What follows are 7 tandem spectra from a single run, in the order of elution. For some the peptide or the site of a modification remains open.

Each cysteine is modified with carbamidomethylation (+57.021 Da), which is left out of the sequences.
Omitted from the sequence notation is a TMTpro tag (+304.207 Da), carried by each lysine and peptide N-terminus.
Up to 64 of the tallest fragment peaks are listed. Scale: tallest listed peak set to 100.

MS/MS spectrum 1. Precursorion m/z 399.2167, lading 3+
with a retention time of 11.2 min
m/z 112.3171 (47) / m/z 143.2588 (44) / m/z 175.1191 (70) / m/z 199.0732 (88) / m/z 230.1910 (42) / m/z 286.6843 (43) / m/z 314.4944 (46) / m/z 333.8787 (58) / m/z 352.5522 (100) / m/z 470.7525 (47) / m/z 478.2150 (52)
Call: none found

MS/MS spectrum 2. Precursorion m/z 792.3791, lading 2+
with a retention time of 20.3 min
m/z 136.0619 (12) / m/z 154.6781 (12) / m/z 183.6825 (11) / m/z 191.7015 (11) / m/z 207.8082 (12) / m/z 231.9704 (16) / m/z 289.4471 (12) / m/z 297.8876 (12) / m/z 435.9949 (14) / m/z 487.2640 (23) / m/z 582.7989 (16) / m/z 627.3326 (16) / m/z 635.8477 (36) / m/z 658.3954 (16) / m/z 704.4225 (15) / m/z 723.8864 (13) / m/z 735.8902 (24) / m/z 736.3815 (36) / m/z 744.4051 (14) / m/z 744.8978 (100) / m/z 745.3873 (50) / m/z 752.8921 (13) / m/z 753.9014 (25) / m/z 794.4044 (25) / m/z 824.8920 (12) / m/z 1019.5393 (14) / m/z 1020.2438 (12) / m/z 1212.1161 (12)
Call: unidentified

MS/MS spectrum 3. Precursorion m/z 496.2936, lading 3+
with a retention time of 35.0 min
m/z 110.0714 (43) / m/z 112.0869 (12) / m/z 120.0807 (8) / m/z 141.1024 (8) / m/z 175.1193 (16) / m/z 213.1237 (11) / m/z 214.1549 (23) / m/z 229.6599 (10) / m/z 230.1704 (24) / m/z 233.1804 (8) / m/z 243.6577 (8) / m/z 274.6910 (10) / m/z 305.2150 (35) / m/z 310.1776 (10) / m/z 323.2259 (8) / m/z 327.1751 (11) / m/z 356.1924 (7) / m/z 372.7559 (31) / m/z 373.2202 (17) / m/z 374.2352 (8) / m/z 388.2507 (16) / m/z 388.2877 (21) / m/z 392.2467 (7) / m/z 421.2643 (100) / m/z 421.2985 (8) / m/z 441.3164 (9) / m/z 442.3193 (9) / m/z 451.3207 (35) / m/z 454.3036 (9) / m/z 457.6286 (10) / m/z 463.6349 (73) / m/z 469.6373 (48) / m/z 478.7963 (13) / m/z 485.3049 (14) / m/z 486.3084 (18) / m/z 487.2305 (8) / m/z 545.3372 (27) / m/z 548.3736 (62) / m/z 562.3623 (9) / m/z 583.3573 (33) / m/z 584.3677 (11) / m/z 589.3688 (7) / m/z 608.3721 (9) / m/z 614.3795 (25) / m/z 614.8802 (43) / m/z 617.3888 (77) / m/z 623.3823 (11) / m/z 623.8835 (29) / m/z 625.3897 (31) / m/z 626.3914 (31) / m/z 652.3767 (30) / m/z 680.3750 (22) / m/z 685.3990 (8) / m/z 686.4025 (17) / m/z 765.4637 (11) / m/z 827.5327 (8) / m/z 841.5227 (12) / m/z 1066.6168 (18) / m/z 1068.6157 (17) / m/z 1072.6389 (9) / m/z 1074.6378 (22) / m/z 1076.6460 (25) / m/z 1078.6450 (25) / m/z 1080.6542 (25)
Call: TRPIS[Phospho]PK
Assignment confidence: fair
Other contenders: n/a
Matched peaks:
421.2643 b5-H3PO4^2
617.3888 y3-H3PO4
463.6349 precursor-H3PO4^3
548.3736 y2
305.2150 cleaved tag
451.3207 y1
545.3372 b2-NH3
841.5227 b5-H3PO4
112.0869 imm R-NH3
274.6910 y2^2
562.3623 b2
827.5327 y5-H3PO4

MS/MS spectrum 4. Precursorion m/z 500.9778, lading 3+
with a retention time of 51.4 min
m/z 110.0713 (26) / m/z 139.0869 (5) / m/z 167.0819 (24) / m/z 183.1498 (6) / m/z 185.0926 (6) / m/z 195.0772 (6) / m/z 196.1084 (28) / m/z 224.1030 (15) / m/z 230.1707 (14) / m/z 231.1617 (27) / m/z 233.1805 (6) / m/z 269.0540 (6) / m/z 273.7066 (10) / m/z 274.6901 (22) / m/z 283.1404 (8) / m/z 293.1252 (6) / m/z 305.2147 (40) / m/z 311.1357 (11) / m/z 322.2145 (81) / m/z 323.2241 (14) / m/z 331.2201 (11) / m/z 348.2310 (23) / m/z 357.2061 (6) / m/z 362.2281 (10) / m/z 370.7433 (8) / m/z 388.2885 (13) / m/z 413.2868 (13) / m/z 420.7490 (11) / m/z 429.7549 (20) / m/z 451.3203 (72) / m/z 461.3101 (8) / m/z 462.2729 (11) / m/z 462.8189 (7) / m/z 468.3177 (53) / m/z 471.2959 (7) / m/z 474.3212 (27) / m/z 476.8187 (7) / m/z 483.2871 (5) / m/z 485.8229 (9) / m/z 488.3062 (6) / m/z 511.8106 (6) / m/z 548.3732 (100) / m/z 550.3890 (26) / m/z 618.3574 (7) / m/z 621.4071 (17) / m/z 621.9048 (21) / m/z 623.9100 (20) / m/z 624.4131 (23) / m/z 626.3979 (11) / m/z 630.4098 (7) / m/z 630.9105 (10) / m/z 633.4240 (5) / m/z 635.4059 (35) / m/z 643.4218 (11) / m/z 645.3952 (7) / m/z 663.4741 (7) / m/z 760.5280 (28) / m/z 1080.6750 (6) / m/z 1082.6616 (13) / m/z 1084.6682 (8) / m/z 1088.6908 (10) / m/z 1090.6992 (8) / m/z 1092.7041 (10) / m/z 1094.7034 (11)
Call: RLS[Phospho]LVPK
Assignment confidence: tentative
Other contenders: n/a
Matched peaks:
548.3732 y2
322.2145 b3-H3PO4^2
451.3203 y1
468.3177 precursor-H3PO4^3
305.2147 cleaved tag
760.5280 y4
231.1617 b1^2
274.6901 y2^2
643.4218 b3-H3PO4
630.4098 y3-NH3
476.8187 b6-H3PO4^2

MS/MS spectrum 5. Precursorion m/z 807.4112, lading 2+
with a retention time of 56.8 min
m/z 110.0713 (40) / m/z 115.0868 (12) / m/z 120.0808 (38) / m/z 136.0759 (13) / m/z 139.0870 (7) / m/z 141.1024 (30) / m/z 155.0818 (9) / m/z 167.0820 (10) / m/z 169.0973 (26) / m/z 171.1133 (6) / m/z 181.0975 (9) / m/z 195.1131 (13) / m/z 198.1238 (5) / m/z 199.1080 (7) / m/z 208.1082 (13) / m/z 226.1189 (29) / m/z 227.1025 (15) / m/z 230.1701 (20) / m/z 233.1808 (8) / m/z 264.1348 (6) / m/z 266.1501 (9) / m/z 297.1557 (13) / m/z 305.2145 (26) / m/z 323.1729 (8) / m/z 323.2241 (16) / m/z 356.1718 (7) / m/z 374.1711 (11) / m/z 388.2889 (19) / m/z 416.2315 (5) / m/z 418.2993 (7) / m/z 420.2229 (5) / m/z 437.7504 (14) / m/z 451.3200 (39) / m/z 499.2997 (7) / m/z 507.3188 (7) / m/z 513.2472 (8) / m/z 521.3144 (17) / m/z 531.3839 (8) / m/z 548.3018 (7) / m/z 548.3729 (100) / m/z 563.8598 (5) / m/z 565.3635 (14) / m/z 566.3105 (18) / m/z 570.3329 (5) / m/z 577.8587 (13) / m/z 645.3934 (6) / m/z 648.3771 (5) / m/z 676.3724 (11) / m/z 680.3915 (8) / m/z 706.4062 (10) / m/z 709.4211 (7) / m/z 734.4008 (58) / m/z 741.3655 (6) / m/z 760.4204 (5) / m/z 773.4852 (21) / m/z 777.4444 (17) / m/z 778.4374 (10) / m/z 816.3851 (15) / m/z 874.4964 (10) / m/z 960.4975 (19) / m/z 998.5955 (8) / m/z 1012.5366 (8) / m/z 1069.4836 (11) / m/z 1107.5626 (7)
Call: no confident match

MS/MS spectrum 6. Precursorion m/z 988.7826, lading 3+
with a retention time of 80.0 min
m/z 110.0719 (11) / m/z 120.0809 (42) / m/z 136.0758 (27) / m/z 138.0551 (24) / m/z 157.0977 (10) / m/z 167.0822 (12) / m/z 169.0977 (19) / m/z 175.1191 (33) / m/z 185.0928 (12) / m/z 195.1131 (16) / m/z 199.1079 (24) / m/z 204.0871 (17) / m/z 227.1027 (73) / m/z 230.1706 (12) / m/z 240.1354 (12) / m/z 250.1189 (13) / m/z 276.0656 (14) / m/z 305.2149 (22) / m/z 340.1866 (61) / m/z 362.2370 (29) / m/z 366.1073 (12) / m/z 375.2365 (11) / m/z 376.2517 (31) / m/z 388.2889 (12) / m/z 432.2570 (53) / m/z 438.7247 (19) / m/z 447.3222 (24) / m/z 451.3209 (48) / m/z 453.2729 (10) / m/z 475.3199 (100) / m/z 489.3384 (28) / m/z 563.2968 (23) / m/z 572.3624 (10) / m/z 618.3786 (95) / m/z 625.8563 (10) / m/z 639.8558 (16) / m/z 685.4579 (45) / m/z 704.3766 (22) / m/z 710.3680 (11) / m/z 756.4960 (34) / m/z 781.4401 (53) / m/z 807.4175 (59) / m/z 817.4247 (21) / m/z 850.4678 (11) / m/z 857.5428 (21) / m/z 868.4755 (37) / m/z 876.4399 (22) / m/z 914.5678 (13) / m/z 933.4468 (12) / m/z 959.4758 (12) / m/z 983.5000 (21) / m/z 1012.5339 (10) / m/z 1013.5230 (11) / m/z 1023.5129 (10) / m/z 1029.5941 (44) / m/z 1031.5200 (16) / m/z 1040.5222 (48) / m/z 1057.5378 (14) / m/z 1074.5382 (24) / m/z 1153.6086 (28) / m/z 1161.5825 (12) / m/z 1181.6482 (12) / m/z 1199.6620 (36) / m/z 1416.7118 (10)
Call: LAYESDGIVVS[Phospho]NDT[Phospho]YRDLQGER
Assignment confidence: speculative
Other contenders: LAYESDGIVVS[Phospho]NDTY[Phospho]RDLQGER, speculative; LAYESDGIVVSNDT[Phospho]Y[Phospho]RDLQGER, speculative
The fragments leave the site open.
Matched peaks (first sequence):
781.4401 b4
1040.5222 b7
868.4755 b5
175.1191 y1
489.3384 b2
1153.6086 b8
136.0758 imm Y
305.2149 cleaved tag
983.5000 b6
850.4678 b5-H2O
1012.5339 a7

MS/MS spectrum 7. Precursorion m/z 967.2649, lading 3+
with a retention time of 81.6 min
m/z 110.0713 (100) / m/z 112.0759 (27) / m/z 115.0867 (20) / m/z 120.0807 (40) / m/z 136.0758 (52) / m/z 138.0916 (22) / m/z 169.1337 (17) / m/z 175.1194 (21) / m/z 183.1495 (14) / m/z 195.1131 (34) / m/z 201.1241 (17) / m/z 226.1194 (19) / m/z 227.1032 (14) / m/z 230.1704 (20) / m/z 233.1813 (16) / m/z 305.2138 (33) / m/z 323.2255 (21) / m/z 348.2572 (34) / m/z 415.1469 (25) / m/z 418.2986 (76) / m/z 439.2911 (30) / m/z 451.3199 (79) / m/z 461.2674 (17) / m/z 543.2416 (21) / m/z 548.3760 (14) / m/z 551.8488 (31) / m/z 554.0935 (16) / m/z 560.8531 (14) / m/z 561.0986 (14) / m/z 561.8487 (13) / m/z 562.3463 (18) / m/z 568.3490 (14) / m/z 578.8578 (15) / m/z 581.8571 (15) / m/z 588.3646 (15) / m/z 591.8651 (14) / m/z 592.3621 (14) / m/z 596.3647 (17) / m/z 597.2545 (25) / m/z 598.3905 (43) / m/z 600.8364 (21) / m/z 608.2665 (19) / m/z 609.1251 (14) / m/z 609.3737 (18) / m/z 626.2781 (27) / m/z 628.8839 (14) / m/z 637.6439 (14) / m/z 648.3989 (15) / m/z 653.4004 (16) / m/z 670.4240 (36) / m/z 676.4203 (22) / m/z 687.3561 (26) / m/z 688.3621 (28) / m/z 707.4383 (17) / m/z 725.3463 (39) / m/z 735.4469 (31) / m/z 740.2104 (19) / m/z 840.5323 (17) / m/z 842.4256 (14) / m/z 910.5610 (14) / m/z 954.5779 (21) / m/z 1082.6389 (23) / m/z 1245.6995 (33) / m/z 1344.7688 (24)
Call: none found

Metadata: Organism: Homo sapiens. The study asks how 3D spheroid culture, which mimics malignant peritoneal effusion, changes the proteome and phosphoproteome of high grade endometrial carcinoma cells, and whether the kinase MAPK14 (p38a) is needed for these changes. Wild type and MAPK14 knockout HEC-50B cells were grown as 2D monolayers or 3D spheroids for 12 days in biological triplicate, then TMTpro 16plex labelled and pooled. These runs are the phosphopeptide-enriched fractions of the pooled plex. CSK lysis, reduction/alkylation, LysC/trypsin digestion, TMTpro 16plex labelling, pooling, high pH reversed-phase fractionation, Fe-NTA phosphopeptide enrichment; nanoLC on Aurora C18, 100 min gradient, Orbitrap Exploris 480 turboTMTpro, HCD. Experimental condition: strain: HEC-50B; material: cells; time: 12 days culture; extract: phosphopeptides (Fe-NTA enrichment); mixed conditions: wild type and MAPK14 knockout, 2D monolayer and 3D spheroid; fraction: 3. For digestion, trypsin was used. Measured on Orbitrap Exploris 480 (HCD).